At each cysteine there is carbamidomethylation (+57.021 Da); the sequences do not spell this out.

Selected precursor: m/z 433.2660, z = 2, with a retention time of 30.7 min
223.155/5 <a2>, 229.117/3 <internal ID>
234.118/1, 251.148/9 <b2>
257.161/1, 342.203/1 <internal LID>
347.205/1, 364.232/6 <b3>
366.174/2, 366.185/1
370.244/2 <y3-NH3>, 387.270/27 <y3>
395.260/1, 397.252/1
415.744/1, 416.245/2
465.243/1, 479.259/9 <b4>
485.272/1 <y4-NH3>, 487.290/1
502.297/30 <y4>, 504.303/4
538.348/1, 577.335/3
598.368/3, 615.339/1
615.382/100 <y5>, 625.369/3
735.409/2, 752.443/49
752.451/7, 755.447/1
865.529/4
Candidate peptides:
#1 HLIDVLR (90%)
Mods: none
Monoisotopic mass: 864.5181 Da
Error: -0.8 ppm
Share of listed intensity explained: 68%
Cleavages seen: 3 of 6
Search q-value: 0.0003
From protein: LuxR family transcriptional regulator (B7Z12_20475, A0A258CR68)
Protein positions: 5-11
Order taken from the database: H1-L2, V5-R7

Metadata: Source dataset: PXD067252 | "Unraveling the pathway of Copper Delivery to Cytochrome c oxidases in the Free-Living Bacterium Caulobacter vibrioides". Species of origin: Caulobacter vibrioides NA1000. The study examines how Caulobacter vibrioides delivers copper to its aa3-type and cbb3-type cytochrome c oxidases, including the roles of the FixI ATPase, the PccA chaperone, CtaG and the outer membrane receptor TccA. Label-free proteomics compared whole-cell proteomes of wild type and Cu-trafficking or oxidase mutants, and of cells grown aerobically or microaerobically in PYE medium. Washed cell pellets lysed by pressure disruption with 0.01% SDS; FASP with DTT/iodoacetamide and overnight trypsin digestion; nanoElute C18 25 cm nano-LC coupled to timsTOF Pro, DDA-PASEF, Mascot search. Conditions of this sample: strain: NA1000; material: whole cells. Digestion: trypsin. The mass spectrometer used for acquisition was timsTOF Pro.